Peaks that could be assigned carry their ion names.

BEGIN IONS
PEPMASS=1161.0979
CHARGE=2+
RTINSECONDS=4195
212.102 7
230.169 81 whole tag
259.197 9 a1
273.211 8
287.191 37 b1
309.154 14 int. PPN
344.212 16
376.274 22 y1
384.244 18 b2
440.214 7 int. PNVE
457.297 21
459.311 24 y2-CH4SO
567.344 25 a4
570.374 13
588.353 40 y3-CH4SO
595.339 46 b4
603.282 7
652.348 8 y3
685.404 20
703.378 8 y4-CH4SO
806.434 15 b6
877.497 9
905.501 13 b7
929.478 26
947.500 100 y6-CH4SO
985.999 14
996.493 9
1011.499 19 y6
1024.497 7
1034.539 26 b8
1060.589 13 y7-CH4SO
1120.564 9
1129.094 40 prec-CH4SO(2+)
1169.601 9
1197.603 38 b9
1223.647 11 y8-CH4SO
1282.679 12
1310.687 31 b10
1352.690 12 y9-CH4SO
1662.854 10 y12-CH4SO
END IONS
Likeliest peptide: (+229.16)-GPPNPNVEYIPFDEM(+15.99)K(+229.16)
Reliability: very high
PTMs: a TMT 6/10/11-plex tag on the N-terminus, oxidation on M15 and a TMT 6/10/11-plex tag on K16 | Bond coverage: 10 of 15 | Neutral mass: 2320.181 Da | Stretches of unproven order: P3-N4, P5-N6, P11-D13, E14-M15

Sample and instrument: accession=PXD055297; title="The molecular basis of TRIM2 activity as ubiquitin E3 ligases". The study's record names Homo sapiens and Mus musculus. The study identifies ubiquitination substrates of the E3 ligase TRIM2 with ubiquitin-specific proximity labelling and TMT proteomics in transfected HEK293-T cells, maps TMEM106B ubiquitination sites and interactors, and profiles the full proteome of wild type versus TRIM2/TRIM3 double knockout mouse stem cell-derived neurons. Sample details: method: TMT isobaric labelling, high pH reversed-phase fractionation, nanoLC-MS/MS DDA; fraction: fraction 11. Digestion enzyme: trypsin. Method used for fragmentation: HCD.